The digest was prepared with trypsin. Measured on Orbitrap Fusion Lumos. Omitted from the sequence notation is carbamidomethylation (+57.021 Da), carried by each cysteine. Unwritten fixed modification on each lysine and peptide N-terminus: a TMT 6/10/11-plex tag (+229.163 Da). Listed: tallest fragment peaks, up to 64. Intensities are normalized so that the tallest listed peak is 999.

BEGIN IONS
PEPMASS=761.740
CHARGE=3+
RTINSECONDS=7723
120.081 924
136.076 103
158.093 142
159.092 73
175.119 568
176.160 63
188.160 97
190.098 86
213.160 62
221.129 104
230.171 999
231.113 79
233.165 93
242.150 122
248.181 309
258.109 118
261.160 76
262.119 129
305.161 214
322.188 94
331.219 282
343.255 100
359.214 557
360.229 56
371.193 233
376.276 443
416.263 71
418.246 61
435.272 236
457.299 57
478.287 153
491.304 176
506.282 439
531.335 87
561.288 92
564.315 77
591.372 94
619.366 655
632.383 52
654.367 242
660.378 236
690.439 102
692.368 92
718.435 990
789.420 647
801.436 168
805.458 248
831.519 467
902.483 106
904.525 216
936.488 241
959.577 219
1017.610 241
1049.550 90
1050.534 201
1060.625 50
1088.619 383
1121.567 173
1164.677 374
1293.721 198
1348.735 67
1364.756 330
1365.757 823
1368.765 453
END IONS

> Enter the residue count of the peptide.
15 residues long.

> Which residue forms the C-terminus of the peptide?
K = lysine.

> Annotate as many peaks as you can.
376.28	y1 +K
491.30	y2 +D
654.37	y3 +Y
801.44	y4 +F
902.48	y5 +T
1049.55	y6 +F
343.26	b1 +L
531.34	b3 +TS
660.38	b4 +E
789.42	b5 +E
936.49	b6 +F
1050.53	b7 +N
1121.57	b8 +A
632.38	a4
120.08	immonium F
136.08	immonium Y
230.17	intact tag

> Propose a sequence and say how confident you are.
LTSEEFNAIFTFYDK
Certainty: 99%

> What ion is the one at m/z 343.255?
What appears at m/z 343.255 is b1, namely the first residue (L), charge 1+.

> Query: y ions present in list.
y1, y2, y3, y4, y5 and y6.

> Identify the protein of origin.
Calretinin (Calb2, Q08331), residues 195 to 209.

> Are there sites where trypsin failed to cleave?
Missed sites: 0.